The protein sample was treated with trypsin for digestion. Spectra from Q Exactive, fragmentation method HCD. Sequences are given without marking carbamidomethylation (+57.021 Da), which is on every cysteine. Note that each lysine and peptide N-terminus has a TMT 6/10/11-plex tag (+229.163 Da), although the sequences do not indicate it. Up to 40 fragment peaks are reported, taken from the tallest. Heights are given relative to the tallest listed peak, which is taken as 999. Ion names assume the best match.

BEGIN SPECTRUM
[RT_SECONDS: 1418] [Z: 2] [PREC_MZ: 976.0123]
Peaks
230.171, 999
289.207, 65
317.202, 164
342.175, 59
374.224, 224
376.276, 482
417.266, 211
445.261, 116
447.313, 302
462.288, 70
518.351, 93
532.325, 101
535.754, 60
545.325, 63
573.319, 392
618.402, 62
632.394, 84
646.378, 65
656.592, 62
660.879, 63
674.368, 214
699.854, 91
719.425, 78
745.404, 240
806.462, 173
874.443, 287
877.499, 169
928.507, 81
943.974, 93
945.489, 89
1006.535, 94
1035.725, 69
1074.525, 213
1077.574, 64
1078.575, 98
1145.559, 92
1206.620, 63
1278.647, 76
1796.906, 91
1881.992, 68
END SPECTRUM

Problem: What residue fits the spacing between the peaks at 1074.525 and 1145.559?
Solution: Observed 71.034, residue mass 71.037, matched to alanine (A).

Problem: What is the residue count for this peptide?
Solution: The peptide has 17 residues.

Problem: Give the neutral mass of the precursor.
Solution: 1950.010 Da, from (m/z − 1.00728) × 2.

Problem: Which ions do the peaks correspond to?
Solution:
ion	m/z
y1 +K	376.276
y2 +A	447.313
y3 +A	518.351
y5 +GG	632.394
y6 +S	719.425
y7 +S	806.462
y8 +A	877.499
y9 +E	1006.535
y10 +A	1077.574
y11 +E	1206.620
b1 +S	317.202
b2 +G	374.224
b3 +A	445.261
b4 +Q	573.319
b5 +T	674.368
b6 +A	745.404
b7 +E	874.443
b8 +A	945.489
b9 +E	1074.525
b10 +A	1145.559
a1	289.207
a3	417.266
a4	545.325
whole tag	230.171

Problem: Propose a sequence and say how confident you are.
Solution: SGAQTAEAEASSGGAAK
Conf.: almost certain, 99%
Next best: -

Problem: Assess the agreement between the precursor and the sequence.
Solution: Since the calculated m/z is 976.0103, the error works out to +2.1 ppm.

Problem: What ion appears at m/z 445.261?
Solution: The signal at m/z 445.261 corresponds to b3, namely the first 3 residues (SGA), charge 1+.

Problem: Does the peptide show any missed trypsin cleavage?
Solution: The peptide contains none.

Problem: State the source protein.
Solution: Myosin-2 (Myh2, G3UW82), residues 625 to 641.